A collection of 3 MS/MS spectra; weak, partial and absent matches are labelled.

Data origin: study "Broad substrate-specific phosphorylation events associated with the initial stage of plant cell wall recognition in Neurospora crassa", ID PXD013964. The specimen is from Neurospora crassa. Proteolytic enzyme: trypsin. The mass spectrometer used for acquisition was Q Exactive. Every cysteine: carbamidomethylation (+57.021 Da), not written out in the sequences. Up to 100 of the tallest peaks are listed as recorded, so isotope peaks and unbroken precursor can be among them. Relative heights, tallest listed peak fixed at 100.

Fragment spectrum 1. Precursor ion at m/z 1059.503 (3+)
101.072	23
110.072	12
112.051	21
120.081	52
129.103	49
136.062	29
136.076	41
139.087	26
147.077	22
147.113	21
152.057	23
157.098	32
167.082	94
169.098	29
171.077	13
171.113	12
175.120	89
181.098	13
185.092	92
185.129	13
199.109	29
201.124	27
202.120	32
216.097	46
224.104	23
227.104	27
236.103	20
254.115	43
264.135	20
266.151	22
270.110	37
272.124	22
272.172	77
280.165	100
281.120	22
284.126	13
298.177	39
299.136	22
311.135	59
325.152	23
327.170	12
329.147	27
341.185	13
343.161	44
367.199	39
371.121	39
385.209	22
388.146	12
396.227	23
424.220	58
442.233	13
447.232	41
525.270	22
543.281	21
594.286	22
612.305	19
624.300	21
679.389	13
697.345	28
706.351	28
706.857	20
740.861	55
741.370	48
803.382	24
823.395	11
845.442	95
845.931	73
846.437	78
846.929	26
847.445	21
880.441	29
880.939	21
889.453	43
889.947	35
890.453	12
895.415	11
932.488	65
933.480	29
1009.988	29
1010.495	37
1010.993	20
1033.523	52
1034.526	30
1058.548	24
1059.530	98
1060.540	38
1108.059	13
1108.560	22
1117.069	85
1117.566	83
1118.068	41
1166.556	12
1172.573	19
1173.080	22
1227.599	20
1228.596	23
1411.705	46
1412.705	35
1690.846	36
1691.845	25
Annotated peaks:
175.120  y1
447.232  y4
845.442  y8
932.488  y9
1033.523  y10
1227.599  y12
1411.705  y14
706.351  y14²⁺
329.147  b4
442.233  b5
543.281  y5-NH3
697.345  y14-H2O²⁺
740.861  y15-H3PO4²⁺
1690.846  y17-H3PO4
845.931  y17-H3PO4²⁺
889.453  y18-H3PO4²⁺
1117.069  y23-H3PO4²⁺
224.104  b3-H2O
311.135  b4-H2O
424.220  b5-H2O
612.305  b7-H2O
254.115  internal SPS-H2O
272.124  internal SPS
280.165  internal PSL-H2O
298.177  internal PSL
343.161  internal PSSA
385.209  internal SPSL
101.072  Imm-Q
110.072  Imm-H
706.857  y14²⁺ M+1
846.437  y17-H3PO4²⁺ M+1
889.947  y18-H3PO4²⁺ M+1
890.453  y18-H3PO4²⁺ M+2
1034.526  y10 M+1
1117.566  y23-H3PO4²⁺ M+1
1118.068  y23-H3PO4²⁺ M+2
1228.596  y12 M+1
1412.705  y14 M+1
1691.845  y17-H3PO4 M+1
What it could be:
1. GSPSLSTSQPSSAISPLS(+79.97)PSGHTSPSTLSANR isolated at M+1: good
Formula: C128H212N39O53P; Species: Neurospora crassa; Observed mass: 3175.487 Da (M+1 peak); Order not fixed by the main ion series: G1-S4, S6-S18, P19-S20, G21-H22, P25-L28, S29-N31

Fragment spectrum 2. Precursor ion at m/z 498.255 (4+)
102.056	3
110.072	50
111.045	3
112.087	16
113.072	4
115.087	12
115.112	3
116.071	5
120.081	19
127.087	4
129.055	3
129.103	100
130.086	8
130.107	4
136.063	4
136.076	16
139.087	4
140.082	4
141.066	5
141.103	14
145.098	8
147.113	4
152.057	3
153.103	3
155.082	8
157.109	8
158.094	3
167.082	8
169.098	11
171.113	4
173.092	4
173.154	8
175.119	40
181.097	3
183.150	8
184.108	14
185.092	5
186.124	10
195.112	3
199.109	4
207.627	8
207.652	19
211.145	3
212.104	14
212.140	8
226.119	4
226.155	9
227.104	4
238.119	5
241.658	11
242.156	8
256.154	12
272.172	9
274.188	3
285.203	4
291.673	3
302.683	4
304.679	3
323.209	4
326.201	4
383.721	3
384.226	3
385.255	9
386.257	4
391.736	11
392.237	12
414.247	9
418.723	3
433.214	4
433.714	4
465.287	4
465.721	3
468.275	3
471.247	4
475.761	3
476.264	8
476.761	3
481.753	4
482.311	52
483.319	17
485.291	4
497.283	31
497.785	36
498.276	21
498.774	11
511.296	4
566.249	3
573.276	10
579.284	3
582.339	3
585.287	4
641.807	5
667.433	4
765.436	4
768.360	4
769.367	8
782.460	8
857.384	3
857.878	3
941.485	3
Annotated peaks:
175.119  y1
385.255  y3
482.311  y4
241.658  y4²⁺
667.433  y6
782.460  y7
391.736  y7²⁺
285.203  b2
414.247  b3
207.627  b3²⁺
511.296  b4
256.154  b4²⁺
304.679  b5²⁺
157.109  y1-H2O
158.094  y1-NH3
465.287  y4-NH3
765.436  y7-NH3
323.209  internal KPP
102.056  Imm-E
112.087  Imm-R-NH3
386.257  y3 M+1
392.237  y7²⁺ M+1
483.319  y4 M+1
What it could be:
1. RKEPPAT(+79.97)ASSTDGKPPLR isolated at M+2: speculative
2. RKEPPATAS(+79.97)STDGKPPLR isolated at M+2: speculative
3. RKEPPATASS(+79.97)TDGKPPLR isolated at M+2: speculative
4. RKEPPATASST(+79.97)DGKPPLR isolated at M+2: speculative
The fragments leave the site open.
Species: Neurospora crassa; Observed mass: 1988.991 Da (M+2 peak)

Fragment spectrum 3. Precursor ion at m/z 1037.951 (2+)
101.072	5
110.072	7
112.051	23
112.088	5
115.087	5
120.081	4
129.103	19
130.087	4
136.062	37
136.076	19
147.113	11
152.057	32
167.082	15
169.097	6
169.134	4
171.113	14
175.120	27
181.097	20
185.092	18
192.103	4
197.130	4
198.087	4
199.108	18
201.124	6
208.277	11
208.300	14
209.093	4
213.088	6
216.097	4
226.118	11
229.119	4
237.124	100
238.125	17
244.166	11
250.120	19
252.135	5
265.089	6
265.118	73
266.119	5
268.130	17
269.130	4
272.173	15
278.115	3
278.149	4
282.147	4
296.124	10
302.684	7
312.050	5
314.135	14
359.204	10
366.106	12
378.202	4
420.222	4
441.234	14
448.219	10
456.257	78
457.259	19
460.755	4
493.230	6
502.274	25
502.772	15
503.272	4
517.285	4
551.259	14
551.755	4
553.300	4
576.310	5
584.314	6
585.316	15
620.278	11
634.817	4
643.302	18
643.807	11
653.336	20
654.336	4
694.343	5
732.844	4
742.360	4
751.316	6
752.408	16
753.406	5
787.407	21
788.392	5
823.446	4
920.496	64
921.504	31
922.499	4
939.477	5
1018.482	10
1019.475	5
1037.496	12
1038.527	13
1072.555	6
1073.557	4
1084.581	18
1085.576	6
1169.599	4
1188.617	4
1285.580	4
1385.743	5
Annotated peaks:
175.120  y1
359.204  y3
456.257  y4
584.314  y5
751.316  y6
1018.482  y9
265.118  b2
378.202  b3
493.230  b4
788.392  b7
653.336  y6-H3PO4
752.408  y7-H3PO4
823.446  y8-H3PO4
920.496  y9-H3PO4
460.755  y9-H3PO4²⁺
551.259  y10-H3PO4²⁺
1285.580  y12-H3PO4
643.302  y12-H3PO4²⁺
742.360  y14-H3PO4²⁺
237.124  a2
167.082  internal PS-H2O
169.097  internal PA
171.113  internal AV
181.097  internal PT-H2O
185.092  internal PS
199.108  internal PT
201.124  internal ID-CO
213.088  internal DP
226.118  internal QP
229.119  internal ID
282.147  internal PPS
296.124  internal DPT-H2O
314.135  internal DPT
366.106  internal PST(+79.97)
101.072  Imm-Q
112.088  Imm-R-NH3
136.076  Imm-Y
238.125  a2 M+1
266.119  b2 M+1
457.259  y4 M+1
585.316  y5 M+1
643.807  y12-H3PO4²⁺ M+1
654.336  y6-H3PO4 M+1
753.406  y7-H3PO4 M+1
921.504  y9-H3PO4 M+1
922.499  y9-H3PO4 M+2
What it could be:
1. TYIDPTPST(+79.97)PAVS(+79.97)QPPSR isolated at M+1: fair
2. TYIDPTPS(+79.97)TPAVS(+79.97)QPPSR isolated at M+1: speculative
The fragments leave the site open.
Species: Neurospora crassa; Observed mass: 2073.887 Da (M+1 peak)